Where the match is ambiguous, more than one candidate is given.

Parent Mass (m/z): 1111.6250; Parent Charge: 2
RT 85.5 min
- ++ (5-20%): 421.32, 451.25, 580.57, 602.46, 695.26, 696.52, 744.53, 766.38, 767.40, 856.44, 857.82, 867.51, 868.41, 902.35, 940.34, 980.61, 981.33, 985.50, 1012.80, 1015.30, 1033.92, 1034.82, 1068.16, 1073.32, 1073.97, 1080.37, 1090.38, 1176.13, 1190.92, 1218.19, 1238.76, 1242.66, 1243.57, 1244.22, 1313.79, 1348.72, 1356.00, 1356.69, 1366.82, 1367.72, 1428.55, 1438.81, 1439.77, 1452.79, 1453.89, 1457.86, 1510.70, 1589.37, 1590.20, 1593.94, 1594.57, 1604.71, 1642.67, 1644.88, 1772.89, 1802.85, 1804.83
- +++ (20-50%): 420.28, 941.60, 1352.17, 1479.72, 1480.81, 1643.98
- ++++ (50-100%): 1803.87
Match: (tmtpro)-DPLILEEQLTADEK(tmtpro) (very strong)
PTMs: a TMTpro tag on the N-terminus and a TMTpro tag on K14
Chemical formula: C86[13C]14H166N18[15N]4O33
Calculated mass: 2221.2339 Da
Error: +0.7 ppm
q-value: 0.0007
Protein match: Glutaryl-CoA dehydrogenase, mitochondrial (Gcdh, Q60759)
Protein's organism: Mus musculus
Annotated peaks: [(420.28, "b1"), (421.32, "b1+i"), (451.25, "y1"), (602.46, "a3"), (695.26, "y3"), (766.38, "y4"), (856.44, "b5"), (867.51, "y5"), (902.35, "y13^2"), (980.61, "y6"), (985.50, "b6"), (1242.66, "b8"), (1348.72, "y9-18"), (1366.82, "y9"), (1367.72, "y9+i"), (1438.81, "b10-18"), (1439.77, "b10-17"), (1479.72, "y10"), (1510.70, "b11-17"), (1642.67, "b12"), (1802.85, "y13")]

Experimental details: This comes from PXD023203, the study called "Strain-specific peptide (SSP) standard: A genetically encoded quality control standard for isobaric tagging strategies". Biological source: Mus musculus. Conditions of this sample: material: liver; mixed channels: liver from 8 mouse strains (129S1/SvImJ, A/J, C57BL/6J, CAST/EiJ, NOD/ShiLtJ, NZO/HlLtJ, PWK/PhJ, WSB/EiJ). The sample was digested using trypsin. Measured on Orbitrap Eclipse (CID). Expect fragment mass errors of up to 0.5 m/z.